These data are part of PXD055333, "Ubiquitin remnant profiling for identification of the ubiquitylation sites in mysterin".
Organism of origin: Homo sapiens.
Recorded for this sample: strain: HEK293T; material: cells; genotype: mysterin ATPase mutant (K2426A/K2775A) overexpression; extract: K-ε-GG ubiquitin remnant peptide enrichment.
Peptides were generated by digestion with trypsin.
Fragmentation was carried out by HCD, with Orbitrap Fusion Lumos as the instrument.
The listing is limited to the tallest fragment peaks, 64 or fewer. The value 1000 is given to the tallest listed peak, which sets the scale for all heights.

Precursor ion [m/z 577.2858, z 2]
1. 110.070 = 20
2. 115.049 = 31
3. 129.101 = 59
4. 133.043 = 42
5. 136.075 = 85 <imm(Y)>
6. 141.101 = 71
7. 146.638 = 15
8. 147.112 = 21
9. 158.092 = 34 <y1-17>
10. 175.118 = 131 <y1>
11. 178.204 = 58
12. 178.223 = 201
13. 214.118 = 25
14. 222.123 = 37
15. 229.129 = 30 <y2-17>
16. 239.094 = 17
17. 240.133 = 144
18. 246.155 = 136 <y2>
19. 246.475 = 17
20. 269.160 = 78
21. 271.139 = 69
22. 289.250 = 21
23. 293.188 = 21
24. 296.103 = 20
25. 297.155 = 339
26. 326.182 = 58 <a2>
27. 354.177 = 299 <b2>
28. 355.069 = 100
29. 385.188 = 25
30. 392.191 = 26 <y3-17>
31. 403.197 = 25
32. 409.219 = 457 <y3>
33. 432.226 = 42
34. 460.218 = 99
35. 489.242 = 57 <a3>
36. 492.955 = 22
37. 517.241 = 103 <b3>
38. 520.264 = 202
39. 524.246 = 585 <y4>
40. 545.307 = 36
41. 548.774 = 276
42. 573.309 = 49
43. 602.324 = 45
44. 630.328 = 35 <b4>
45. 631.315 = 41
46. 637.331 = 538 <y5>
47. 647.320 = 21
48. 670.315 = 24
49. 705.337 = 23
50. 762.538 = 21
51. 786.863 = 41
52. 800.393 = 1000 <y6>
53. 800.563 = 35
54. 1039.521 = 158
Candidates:
1. (-17.03)-QK(+114.04)YLDYAR (confidence 0.99)
Monoisotopic mass: 1152.5564 Da
Mass error: +0.6 ppm
Share of listed intensity explained: 58%
Backbone bonds with an ion: 6 of 7
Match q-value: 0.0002
Protein: Melanoma-associated antigen D2 (MAGED2, Q9UNF1)
Location: 423-430
Protein's organism: Homo sapiens
Measured neutral mass: 1152.557 Da
Residues the ladder does not order: Q1-K2